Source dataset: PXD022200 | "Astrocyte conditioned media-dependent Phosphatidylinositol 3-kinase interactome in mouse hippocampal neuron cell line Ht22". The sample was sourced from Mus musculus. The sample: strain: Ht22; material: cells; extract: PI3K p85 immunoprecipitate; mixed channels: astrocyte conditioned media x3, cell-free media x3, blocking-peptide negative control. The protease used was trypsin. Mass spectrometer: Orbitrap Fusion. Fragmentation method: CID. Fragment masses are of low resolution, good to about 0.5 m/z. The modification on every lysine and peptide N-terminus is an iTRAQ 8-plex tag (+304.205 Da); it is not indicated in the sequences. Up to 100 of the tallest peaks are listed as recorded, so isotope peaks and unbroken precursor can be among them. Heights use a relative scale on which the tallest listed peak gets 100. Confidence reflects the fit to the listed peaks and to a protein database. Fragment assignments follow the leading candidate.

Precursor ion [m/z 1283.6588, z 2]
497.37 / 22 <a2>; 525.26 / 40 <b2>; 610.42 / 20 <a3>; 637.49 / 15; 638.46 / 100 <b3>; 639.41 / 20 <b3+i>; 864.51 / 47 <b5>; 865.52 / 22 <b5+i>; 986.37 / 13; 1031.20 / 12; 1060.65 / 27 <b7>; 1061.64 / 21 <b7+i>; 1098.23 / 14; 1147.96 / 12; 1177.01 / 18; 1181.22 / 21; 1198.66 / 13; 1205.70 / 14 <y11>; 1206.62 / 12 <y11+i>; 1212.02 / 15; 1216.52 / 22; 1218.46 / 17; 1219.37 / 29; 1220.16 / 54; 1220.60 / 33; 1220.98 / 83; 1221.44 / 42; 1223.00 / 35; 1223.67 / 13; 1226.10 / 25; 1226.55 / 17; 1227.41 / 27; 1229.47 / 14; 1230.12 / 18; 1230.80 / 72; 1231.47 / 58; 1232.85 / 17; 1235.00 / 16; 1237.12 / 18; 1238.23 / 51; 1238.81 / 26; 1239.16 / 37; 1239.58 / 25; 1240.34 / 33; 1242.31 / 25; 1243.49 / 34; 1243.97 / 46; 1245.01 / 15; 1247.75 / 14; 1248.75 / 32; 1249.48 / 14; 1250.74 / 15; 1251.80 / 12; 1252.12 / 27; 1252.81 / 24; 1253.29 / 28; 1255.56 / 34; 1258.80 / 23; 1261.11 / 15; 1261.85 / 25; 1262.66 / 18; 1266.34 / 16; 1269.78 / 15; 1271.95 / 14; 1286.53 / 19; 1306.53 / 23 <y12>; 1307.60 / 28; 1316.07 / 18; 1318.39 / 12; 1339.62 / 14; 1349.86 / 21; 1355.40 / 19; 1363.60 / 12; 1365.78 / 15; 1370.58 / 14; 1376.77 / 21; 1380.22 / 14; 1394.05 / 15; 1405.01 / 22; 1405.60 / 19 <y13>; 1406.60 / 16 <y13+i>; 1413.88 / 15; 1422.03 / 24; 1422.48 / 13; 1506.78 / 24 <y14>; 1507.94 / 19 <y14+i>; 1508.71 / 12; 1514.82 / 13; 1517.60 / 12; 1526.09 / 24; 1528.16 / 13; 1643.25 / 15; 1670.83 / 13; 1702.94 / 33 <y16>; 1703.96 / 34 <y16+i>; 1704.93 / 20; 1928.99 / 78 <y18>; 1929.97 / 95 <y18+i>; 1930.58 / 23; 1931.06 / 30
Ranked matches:
1) GYLPEPVTVTWNSGTLTN(+0.98)GVR (0.25)
2) GYLPEPVTVTWN(+0.98)SGTLTNGVR (0.05)
The fragments leave the site open.